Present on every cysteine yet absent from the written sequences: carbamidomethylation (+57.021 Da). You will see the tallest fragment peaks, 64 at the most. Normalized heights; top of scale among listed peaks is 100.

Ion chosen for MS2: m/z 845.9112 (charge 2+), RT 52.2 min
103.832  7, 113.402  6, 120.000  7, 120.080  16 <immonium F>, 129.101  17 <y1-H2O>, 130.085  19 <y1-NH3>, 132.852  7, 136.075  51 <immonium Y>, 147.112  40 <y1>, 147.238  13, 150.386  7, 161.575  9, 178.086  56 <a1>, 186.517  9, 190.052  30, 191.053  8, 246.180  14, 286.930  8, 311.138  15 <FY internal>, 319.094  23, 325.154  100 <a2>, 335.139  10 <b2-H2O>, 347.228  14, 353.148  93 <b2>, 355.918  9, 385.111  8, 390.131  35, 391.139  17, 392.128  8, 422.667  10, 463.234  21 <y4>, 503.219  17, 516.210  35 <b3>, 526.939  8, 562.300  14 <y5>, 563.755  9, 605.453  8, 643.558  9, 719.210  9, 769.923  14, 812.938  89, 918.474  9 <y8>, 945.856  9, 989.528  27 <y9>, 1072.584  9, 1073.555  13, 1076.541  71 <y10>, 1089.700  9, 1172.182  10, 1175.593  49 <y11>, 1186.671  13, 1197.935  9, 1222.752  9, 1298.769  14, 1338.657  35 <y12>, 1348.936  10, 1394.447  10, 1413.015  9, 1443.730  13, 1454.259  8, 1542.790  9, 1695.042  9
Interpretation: (ac)-YFYVSAEQVVQGMK - firm, 99%
Elemental formula: C78H115N17O23S
Monoisotopic mass: 1689.8072 Da
Protein's organism: Homo sapiens
Neutral mass: 1689.808 Da
Residues whose order the peaks leave open: Y1-F2, E7-V9, Q11-M13

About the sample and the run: The biological source of the sample is Homo sapiens. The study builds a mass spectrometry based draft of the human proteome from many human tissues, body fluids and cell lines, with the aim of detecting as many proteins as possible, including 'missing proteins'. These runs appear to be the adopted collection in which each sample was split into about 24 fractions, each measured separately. Proteins were digested with trypsin. Fragmentation = HCD.